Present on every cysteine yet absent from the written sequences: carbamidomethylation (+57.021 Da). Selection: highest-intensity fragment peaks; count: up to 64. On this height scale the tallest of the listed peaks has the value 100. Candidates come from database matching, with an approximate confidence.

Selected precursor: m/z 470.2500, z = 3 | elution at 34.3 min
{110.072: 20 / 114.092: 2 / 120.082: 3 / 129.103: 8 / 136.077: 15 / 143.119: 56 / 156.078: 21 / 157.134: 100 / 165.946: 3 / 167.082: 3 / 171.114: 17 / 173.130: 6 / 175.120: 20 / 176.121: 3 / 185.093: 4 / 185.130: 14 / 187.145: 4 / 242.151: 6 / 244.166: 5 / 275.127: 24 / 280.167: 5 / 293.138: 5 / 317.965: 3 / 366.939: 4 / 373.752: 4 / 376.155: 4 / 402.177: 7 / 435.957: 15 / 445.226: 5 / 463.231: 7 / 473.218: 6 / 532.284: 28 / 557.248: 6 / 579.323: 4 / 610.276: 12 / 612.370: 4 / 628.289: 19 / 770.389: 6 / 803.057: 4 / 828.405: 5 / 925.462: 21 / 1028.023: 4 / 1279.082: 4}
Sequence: AIGIEPSLATYHH
ID confidence: 99%
Modified residues: none
Formula: C64H97N17O19
Monoisotopic mass: 1407.7147 Da
Matched intensity: 72%
Source protein: Small ribosomal subunit protein mS39 (PTCD3, Q96EY7)
Position in protein: 362-374
Organism: Homo sapiens
Peak labels:
156.078: y1 +H
293.138: y2 +H
557.248: y4 +TY
628.289: y5 +A
828.405: y7 +SL
925.462: y8 +P
463.231: y8++
185.130: b2 +AI
242.151: b3 +G
275.127: y2-H2O
610.276: y5-H2O
157.134: a2
143.119: int. IG-CO
167.082: int. PS-H2O
171.114: int. IG
185.093: int. PS
402.177: int. TYH
473.218: int. ATYH
110.072: imm. H
136.077: imm. Y

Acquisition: The sample originates from Homo sapiens. Fragmented by HCD.